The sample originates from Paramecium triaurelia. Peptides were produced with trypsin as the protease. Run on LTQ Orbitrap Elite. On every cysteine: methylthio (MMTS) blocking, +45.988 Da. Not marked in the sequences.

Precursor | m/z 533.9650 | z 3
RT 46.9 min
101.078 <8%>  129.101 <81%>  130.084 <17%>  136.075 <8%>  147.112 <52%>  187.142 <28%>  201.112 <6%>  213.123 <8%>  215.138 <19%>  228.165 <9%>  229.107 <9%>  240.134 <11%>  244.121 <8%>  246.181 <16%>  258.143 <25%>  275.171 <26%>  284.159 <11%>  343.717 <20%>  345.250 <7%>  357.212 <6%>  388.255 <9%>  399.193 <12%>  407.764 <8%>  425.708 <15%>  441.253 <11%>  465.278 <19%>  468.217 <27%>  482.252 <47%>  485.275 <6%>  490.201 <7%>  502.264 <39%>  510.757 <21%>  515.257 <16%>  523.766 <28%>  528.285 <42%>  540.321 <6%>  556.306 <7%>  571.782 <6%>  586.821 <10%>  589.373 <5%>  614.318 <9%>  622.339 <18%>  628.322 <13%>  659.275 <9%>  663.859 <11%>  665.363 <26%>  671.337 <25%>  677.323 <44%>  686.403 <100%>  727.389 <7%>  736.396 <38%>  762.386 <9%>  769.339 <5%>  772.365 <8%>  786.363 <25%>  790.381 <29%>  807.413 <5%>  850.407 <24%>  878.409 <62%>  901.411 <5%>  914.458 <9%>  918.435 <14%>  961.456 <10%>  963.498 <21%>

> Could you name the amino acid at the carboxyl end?
K = lysine.

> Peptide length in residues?
Length: 15 residues.

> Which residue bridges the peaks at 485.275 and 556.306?
The step is 71.031; alanine (A) has residue mass 71.037 and matches it.

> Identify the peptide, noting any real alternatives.
KVEAGADDKPMIVVK, very strong, 99%

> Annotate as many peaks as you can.
129.101 y1-H2O
130.084 y1-NH3
147.112 y1
246.181 y2
343.717 y6++
345.250 y3
357.212 b3
407.764 y7++
441.253 PMIV internal
465.278 y8++
485.275 b5
528.285 p-NH3+++
540.321 PMIVV internal
556.306 b6
571.782 b11++
586.821 y11++
589.373 y5
622.339 y12++
628.322 b12++
671.337 b7
727.389 b14++
736.396 y14++
769.339 b8-NH3
786.363 b8
914.458 b9

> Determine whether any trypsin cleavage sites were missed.
The peptide has 1, after K1.

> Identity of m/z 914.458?
Peak at m/z 914.458, assigned b9: the first 9 residues (KVEAGADDK), charge 1+.

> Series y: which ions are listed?
y1, y2, y3, y5, y6, y7, y8, y11, y12 and y14.